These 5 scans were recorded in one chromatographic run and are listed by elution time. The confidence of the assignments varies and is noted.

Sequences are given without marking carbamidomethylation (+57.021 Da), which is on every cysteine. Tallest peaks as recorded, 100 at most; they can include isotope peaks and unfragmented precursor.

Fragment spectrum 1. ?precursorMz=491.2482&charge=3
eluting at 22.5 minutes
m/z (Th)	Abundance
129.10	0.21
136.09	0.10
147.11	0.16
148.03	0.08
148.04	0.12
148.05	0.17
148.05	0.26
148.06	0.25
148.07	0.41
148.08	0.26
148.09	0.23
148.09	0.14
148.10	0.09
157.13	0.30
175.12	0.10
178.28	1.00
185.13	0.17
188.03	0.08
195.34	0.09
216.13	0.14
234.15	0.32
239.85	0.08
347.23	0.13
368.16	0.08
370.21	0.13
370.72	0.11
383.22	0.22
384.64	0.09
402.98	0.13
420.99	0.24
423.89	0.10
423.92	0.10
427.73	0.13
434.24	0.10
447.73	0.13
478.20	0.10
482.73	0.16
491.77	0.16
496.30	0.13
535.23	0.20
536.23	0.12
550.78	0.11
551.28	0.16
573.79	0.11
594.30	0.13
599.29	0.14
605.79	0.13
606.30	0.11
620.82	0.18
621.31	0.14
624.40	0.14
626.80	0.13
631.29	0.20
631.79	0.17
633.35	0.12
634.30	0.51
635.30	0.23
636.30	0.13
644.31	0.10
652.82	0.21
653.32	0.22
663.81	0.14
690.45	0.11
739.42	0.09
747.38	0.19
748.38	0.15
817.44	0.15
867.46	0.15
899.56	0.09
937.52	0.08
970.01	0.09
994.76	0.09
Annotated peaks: none
Shortlist: none found

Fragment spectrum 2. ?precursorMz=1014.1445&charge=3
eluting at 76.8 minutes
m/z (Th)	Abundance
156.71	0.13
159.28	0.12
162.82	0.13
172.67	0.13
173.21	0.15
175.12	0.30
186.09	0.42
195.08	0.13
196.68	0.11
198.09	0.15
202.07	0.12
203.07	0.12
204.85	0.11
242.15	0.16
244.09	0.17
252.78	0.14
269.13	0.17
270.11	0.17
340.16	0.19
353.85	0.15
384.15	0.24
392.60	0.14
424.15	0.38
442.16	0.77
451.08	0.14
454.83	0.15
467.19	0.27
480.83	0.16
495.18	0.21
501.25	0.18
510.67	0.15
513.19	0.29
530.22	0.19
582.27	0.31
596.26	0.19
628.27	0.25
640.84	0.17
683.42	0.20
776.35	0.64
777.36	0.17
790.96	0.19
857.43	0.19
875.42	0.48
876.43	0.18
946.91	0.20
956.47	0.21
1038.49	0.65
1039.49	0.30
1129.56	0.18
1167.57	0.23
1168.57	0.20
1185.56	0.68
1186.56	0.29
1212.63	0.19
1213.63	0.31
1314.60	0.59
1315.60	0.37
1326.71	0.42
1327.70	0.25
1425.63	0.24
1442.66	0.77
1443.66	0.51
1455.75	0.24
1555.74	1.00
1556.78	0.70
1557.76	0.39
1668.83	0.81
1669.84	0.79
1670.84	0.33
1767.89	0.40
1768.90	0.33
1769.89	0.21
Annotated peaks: 175.12 (y_1), 776.35 (y_6), 875.42 (y_7), 1038.49 (y_8), 1185.56 (y_9), 1314.60 (y_10), 1442.66 (y_11), 1555.74 (y_12), 1668.83 (y_13), 1767.89 (y_14), 186.09 (b_2), 530.22 (b_6), 1425.63 (y_11-NH3), 269.13 (b_3-H2O), 270.11 (b_3-NH3), 384.15 (b_4-H2O), 442.16 (b_5-NH3), 513.19 (b_6-NH3), 628.27 (b_13-H2O^2+), 242.15 (internal-LQ), 244.09 (internal-DGA), 777.36 (y_6 iso1), 876.43 (y_7 iso1), 1039.49 (y_8 iso1), 1186.56 (y_9 iso1), 1315.60 (y_10 iso1), 1443.66 (y_11 iso1), 1669.84 (y_13 iso1), 1670.84 (y_13 iso2), 1768.90 (y_14 iso1), 1769.89 (y_14 iso2)
Shortlist:
#1 QGTDGALAM[Oxidation]AM[Oxidation]GHVILQEFYVNQETER	high
Cleavages seen: 12 of 26

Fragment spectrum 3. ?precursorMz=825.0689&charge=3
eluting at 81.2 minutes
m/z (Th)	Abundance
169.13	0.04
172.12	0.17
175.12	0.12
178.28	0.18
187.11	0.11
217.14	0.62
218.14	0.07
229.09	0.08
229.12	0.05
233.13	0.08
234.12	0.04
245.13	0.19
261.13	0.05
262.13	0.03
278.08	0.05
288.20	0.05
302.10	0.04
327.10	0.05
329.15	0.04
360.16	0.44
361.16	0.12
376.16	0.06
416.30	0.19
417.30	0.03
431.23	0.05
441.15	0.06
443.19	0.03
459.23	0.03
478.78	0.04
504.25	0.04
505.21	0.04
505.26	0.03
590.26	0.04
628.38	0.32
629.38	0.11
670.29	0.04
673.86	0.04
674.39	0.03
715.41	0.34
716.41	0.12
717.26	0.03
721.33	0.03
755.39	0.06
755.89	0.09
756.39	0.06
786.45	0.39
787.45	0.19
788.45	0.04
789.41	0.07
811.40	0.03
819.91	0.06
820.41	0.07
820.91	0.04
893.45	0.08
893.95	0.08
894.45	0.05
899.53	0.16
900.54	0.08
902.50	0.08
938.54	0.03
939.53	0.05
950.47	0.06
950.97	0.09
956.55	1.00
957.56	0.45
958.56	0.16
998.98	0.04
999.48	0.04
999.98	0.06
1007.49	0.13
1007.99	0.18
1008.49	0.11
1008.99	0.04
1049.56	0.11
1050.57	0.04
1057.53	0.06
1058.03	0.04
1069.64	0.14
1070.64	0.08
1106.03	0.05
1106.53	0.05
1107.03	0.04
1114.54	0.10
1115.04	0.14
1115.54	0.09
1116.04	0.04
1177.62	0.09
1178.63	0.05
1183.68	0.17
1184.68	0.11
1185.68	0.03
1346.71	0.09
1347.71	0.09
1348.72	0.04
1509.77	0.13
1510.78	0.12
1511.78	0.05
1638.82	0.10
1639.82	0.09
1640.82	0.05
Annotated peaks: none
Shortlist: no reliable match

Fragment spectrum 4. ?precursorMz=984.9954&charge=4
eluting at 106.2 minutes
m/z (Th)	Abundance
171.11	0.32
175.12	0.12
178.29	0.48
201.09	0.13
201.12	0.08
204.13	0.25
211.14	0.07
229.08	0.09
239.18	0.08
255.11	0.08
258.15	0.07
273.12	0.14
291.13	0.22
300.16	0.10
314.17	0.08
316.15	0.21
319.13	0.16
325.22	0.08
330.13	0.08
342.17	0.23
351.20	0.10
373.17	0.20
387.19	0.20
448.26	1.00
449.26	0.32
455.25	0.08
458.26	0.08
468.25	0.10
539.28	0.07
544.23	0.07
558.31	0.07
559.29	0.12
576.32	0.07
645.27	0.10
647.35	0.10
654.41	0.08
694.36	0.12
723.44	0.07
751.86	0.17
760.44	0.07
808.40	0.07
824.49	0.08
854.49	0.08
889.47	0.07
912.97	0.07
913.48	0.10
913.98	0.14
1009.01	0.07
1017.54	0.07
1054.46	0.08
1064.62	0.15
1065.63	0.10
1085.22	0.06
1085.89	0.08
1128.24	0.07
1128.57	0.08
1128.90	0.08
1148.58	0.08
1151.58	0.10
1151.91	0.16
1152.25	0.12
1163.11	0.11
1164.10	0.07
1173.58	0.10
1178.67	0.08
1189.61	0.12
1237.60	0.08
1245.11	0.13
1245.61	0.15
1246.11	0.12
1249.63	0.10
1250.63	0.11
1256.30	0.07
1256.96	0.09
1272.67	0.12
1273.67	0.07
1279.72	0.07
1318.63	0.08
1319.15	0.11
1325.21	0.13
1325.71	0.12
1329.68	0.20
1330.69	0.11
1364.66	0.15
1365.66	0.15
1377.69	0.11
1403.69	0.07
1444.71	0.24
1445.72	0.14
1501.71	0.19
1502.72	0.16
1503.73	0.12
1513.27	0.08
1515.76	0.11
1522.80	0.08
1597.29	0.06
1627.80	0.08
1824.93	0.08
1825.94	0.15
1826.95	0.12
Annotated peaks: 204.13 (y_2), 351.20 (y_3), 448.26 (y_4), 576.32 (y_5), 647.35 (y_6), 760.44 (y_7), 1017.54 (y_9), 1148.58 (y_10), 1249.63 (y_11), 1364.66 (y_12), 1501.71 (y_13), 1824.93 (y_16), 912.97 (y_16^2+), 1256.30 (y_34^3+), 171.11 (b_2), 258.15 (b_3), 373.17 (b_4), 559.29 (y_5-NH3), 468.25 (b_5-H2O), 539.28 (b_6-H2O), 1515.76 (b_28-H2O^2+), 300.16 (internal-DLA), 314.17 (internal-LAE), 316.15 (internal-SDL), 325.22 (internal-PVK), 330.13 (internal-AEE), 387.19 (internal-SDLA), 449.26 (y_4 iso1), 913.48 (y_16^2+ iso1), 913.98 (y_16^2+ iso2), 1250.63 (y_11 iso1), 1365.66 (y_12 iso1), 1502.72 (y_13 iso1), 1503.73 (y_13 iso2), 1825.94 (y_16 iso1), 1826.95 (y_16 iso2)
Shortlist:
#1 AVSDLAEEVDMEPVKEVVATPLLHDTMQELAQPFGK	very high
Cleavages seen: 15 of 35

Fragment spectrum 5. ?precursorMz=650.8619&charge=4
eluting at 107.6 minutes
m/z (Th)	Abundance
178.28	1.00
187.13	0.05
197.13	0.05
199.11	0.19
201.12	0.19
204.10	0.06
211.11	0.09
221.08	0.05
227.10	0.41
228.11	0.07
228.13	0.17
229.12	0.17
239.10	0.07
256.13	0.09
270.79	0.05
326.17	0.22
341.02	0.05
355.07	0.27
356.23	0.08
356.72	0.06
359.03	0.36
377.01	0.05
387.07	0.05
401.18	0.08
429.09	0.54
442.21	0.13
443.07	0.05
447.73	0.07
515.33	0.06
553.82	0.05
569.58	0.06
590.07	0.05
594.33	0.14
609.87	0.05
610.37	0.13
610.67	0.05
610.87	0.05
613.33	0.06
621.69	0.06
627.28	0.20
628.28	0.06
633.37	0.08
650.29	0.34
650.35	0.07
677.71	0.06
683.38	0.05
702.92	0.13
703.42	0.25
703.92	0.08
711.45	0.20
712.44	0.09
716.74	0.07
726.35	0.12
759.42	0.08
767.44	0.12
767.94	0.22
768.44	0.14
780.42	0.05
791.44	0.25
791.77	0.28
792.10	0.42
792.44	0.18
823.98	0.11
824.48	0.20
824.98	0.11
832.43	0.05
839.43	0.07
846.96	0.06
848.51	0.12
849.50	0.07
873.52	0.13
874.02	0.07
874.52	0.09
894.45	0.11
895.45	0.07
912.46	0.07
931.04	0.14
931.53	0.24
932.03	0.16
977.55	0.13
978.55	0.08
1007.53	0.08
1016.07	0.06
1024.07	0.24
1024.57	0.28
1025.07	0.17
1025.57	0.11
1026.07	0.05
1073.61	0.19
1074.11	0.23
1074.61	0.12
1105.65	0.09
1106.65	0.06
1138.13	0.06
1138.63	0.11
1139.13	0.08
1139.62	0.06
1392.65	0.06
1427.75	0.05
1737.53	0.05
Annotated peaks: none
Shortlist: unassigned

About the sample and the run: Crosslinking mass spectrometry was used to probe how binding of the delta subunit and HelD reshapes Bacillus subtilis RNA polymerase. RNAP purified from a helD/rpoE deletion strain was assembled alone, with delta, with HelD, or with both. Each complex was crosslinked with sulfo-SDA and analysed unfractionated and as size-exclusion fractions enriched for crosslinked peptides. Sulfo-SDA photo-crosslinking, SDS-PAGE band excision, in-gel digestion, StageTip desalting; 10% injected directly, 90% SEC-fractionated (Superdex Peptide); C18 nanoLC, Orbitrap Fusion Lumos DDA, HCD, charge 3-7+. Experimental condition: organism: Bacillus subtilis; material: purified RNA polymerase complex; genotype: RNAP from helD and rpoE (delta) deletion strain; treatment: delta added; extract: unfractionated digest (10%). Cleavage enzyme: trypsin. Instrument for these spectra: Orbitrap Fusion Lumos.